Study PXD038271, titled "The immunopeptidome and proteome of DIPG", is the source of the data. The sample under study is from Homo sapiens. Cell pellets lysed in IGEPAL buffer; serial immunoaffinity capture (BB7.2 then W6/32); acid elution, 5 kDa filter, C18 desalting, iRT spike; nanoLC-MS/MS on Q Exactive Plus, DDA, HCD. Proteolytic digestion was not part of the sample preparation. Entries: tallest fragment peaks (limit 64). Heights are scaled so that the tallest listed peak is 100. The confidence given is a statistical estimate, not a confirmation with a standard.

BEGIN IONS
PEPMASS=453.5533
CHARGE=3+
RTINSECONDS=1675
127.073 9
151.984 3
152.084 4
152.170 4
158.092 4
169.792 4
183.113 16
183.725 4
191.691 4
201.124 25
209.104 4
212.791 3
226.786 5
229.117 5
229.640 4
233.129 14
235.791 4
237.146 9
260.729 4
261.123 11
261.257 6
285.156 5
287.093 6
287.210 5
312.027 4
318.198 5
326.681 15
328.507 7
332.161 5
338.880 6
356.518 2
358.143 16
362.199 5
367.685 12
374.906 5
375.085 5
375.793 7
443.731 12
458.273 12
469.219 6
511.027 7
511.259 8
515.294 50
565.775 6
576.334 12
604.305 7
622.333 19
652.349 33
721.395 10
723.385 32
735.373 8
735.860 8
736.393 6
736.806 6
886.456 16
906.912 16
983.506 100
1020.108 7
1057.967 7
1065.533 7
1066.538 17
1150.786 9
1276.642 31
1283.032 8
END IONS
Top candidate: EVM(+15.99)PYAHGPSVR
Estimated probability: 99%
Modifications: oxidation on M3 | Monoisotopic mass: 1357.6449 Da | Mass error: -5.0 ppm | Backbone bonds with an ion: 7 of 11 | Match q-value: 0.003
Marked peaks:
mz,ion
158.092,y1-NH3
201.124,a2
209.104,int AH
229.117,b2
229.640,y4^2
233.129,int PY-CO
261.123,int PY
326.681,y6^2
328.507,y9^3
332.161,int PYA
358.143,b3-H2O
362.199,y7^2
443.731,y8^2
458.273,y4
469.219,int PYAH
515.294,y5
565.775,y10^2
652.349,y6
723.385,y7
886.456,y8
983.506,y9
1066.538,y10-CH4SO